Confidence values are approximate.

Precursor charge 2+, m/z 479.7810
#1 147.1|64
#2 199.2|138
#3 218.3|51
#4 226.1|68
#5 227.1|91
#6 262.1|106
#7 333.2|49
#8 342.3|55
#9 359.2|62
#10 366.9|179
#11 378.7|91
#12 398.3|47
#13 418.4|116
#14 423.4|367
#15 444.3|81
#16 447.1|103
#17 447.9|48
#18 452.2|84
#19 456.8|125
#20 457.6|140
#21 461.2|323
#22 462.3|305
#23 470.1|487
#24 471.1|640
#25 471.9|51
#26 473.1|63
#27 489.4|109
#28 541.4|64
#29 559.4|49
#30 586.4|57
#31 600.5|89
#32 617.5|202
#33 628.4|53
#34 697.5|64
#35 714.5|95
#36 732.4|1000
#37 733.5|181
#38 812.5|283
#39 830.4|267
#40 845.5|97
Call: ILDKAGVDK
Probability correct: 99%
Formula: C42H75N11O14
Calculated mass: 957.5495 Da
Error: -2.1 ppm
Intensity explained: 61%
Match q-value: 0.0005
Organism: Bacteroides thetaiotaomicron
Precursor neutral mass: 957.547 Da
Residues whose order the peaks leave open: G6-V7
Labelled peaks:
y1	147.1
a2	199.2
b2	227.1
y2	262.1
b3	342.3
y7++	366.9
y4	418.4
y8++	423.4
b4-H2O	452.2
p-H2O++	471.1
y5	489.4
b5	541.4
y6-NH3	600.5
y6	617.5
b7	697.5
y7-H2O	714.5
y7	732.4
y7 isotope	733.5
b8	812.5
y8	845.5

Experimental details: The sample was sourced from Bacteroides thetaiotaomicron. Bacteroides thetaiotaomicron strain 3731 was grown on seaweed-derived carrageenan or galactose as the sole carbon source, in triplicate. Soluble, secreted and membrane proteomes were enriched and analysed by LC-MS/MS to find proteins used in seaweed polysaccharide degradation. Sample conditions: strain: 3731. Peptides were generated by digestion with trypsin. Instrument: LTQ Orbitrap Classic; fragmentation: CID. MS2 resolution: low (0.5 m/z tolerance).